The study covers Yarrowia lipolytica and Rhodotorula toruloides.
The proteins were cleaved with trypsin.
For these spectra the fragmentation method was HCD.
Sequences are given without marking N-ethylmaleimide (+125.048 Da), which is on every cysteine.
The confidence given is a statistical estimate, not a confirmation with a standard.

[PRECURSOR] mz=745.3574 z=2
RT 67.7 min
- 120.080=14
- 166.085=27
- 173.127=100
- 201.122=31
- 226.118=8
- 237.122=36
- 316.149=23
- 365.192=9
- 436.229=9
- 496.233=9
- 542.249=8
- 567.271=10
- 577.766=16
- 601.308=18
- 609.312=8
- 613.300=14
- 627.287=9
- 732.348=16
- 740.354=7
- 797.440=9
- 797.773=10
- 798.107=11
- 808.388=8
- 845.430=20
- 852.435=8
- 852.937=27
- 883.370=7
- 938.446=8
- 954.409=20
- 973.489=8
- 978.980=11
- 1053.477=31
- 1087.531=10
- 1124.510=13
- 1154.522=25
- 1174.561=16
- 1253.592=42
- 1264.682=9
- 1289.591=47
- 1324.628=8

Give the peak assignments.
| m/z | ion |
|---|---|
| 120.080 | imm(F) |
| 166.085 | y1+ |
| 173.127 | a2+ |
| 201.122 | b2+ |
| 237.122 | y2+ |
| 316.149 | b3+ |
| 365.192 | internal-GHAV |
| 542.249 | b10++ |
| 577.766 | b11++ |
| 601.308 | y6+ |
| 732.348 | y7+ |
| 740.354 | b7-H2O+ |
| 845.430 | y8+ |
| 973.489 | y9+ |
| 1087.531 | y10+ |
| 1154.522 | b11+ |
| 1174.561 | y11+ |
| 1253.592 | b12+ |
| 1289.591 | y12+ |
| 1324.628 | b13+ |

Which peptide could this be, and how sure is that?
SIDSNQLMGHAVAF
Estimated probability: 0.99
Not ruled out: none found

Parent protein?
RHTO0S02e15654g1_1 (RHTO0S_02e15654g, A0A061AIV6, Rhodotorula toruloides), residues 168 to 181 (other genes whose proteins hold it: 1).